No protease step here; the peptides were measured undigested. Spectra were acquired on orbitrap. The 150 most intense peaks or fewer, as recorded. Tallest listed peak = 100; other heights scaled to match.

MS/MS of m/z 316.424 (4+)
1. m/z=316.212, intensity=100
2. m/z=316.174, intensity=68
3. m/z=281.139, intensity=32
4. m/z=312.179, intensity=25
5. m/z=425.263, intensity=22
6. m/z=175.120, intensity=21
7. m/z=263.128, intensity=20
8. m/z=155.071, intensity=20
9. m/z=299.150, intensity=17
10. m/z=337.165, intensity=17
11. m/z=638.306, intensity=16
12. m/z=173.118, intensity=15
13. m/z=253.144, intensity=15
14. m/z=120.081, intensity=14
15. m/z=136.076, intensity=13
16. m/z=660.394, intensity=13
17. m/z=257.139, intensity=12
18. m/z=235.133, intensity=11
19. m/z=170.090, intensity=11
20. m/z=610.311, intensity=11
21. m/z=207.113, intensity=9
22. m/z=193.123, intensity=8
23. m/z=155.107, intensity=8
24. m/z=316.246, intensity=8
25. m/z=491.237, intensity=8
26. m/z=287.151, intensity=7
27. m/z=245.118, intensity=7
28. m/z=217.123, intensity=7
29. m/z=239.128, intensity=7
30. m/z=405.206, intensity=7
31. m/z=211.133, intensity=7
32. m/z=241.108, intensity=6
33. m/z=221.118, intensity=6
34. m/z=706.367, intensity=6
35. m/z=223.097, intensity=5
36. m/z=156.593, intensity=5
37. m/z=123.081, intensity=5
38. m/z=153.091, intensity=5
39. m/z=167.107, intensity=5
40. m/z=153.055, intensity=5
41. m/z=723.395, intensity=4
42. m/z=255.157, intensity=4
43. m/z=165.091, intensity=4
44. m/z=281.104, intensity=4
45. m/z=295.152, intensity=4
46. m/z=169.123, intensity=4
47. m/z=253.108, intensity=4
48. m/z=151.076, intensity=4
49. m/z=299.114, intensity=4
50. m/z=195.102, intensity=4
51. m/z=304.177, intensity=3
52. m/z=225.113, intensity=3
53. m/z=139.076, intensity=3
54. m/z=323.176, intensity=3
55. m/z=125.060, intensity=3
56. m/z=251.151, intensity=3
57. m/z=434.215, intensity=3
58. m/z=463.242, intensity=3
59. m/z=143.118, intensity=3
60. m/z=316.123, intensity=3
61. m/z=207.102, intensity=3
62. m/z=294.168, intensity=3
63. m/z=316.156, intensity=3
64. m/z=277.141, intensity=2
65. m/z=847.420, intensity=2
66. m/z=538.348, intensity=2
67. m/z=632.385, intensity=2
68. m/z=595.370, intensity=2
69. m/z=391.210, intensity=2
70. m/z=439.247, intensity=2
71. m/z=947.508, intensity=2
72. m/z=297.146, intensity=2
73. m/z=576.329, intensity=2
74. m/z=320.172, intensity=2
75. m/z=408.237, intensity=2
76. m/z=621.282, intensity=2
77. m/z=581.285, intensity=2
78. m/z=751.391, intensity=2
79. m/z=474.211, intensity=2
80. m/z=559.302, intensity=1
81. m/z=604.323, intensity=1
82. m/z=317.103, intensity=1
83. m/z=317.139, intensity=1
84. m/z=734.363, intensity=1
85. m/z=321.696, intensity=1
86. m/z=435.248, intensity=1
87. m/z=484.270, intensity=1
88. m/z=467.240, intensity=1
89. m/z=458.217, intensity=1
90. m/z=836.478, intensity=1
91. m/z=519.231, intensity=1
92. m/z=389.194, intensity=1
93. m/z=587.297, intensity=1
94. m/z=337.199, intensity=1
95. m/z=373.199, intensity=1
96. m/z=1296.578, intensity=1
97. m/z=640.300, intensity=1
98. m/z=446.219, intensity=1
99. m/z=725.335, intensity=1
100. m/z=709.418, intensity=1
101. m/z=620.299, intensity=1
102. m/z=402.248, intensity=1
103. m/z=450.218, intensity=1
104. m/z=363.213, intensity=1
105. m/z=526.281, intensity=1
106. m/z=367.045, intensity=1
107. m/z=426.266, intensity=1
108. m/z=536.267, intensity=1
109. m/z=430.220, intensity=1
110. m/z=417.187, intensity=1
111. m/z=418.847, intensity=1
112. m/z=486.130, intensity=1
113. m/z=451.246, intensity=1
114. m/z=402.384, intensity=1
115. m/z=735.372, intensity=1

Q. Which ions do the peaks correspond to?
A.
175.120  y1 +R
312.179  y2 +H
156.593  y2²⁺
425.263  y3 +I
538.348  y4 +L
595.370  y5 +G
709.418  y6 +N
391.210  b3 +SFR
725.335  b6 +YNG
294.168  y2-H2O
295.152  y2-NH3
408.237  y3-NH3
373.199  b3-H2O
536.267  b4-H2O
207.113  a2
363.213  a3
434.215  internal-RYN
467.240  internal-FRY
491.237  internal-RYNG
581.285  internal-FRYN
120.081  F immonium
136.076  Y immonium
426.266  y3 isotope

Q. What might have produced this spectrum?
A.
1. SFRYNGLIHR (confidence 99%)

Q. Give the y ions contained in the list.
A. y1, y2, y3, y4, y5 and y6.

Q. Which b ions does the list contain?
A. b3 and b6.

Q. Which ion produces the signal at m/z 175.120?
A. The signal at m/z 175.120 is annotated y1: the last residue (R), charge 1+.